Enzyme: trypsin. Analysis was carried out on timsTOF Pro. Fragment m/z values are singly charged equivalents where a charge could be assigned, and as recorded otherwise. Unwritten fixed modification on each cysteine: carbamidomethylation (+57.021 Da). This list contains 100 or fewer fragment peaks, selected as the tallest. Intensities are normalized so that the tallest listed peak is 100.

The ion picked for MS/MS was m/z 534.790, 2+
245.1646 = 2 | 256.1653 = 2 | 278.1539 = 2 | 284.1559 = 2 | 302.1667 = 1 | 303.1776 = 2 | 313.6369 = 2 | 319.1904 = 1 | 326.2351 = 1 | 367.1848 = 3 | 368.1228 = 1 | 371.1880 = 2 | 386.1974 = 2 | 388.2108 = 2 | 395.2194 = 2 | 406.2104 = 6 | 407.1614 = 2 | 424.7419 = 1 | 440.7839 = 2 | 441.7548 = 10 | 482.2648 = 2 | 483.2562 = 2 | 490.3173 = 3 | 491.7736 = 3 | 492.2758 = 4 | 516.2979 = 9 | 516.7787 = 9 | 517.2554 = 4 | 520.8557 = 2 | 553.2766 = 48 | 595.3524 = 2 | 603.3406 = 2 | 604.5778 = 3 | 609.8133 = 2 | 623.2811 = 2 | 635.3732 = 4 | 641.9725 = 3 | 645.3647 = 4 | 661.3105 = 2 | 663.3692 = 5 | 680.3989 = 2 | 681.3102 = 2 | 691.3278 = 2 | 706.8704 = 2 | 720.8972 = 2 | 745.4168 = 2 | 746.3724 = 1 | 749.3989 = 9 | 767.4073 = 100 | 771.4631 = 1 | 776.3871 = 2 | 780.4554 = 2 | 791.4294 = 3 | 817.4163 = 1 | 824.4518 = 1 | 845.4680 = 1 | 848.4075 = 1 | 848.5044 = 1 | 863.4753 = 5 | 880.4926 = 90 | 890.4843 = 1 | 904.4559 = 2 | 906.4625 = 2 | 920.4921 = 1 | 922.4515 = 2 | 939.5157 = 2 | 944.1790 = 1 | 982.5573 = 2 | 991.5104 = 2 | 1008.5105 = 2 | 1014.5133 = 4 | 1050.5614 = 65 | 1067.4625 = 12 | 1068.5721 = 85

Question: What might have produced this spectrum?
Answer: STIK[hydroxyisobutyryl]FQMK
Conf.: good

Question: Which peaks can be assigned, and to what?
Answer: 278.15 = y2, 406.21 = y3, 553.28 = y4, 767.41 = y5, 880.49 = y6, 302.17 = b3, 516.30 = b4, 663.37 = b5, 791.43 = b6, 863.48 = y6-NH3, 482.26 = y7-H2O++, 284.16 = b3-H2O, 645.36 = b5-H2O, 904.46 = b7-H2O, 635.37 = a5, 1068.57 = parent

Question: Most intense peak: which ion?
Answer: That's y5 at m/z 767.4073, in other words the last 5 residues (KFQMK), charge 1+.

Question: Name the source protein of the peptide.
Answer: Large ribosomal subunit protein uL1 (Rpl10a, P53026), residues 153 to 160.

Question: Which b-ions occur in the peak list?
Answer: b3, b4, b5 and b6.